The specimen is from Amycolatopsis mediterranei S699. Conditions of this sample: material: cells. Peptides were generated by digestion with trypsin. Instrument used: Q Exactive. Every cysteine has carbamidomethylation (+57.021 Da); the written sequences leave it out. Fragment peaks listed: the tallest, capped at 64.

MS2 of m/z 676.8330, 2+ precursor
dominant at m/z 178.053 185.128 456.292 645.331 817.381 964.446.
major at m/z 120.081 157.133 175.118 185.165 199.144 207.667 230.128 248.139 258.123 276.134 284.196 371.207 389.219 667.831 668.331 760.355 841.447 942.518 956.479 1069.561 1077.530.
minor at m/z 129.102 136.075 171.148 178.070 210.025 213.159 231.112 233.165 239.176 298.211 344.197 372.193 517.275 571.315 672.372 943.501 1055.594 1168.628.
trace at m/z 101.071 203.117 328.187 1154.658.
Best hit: QFIFGDGAGGVER (99%)
Formula: C60H89N17O19; Explained intensity: 46%; Cleavages seen: 7 of 12; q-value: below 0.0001; From protein: ATPase (RAM_06020, A0A9R0NS93); Position in protein: 855-867
Peak assignments: 175.118 (y1), 517.275 (y5), 645.331 (y7), 760.355 (y8), 817.381 (y9), 964.446 (y10), 1077.530 (y11), 276.134 (b2), 389.219 (b3), 258.123 (b2-H2O), 371.207 (b3-H2O), 372.193 (b3-NH3), 101.071 (a1), 248.139 (a2), 667.831 (parent-H2O++), 120.081 (immonium F), 668.331 (parent-H2O++ 13C)
Further peaks fit a co-eluting peptide: AIVIDGNVDPALR [z=2] - 185.128 (b2), 284.196 (b3), 456.292 (y4), 571.315 (y5), 841.447 (y8), 956.479 (y9), 1069.561 (y10), 1168.628 (y11)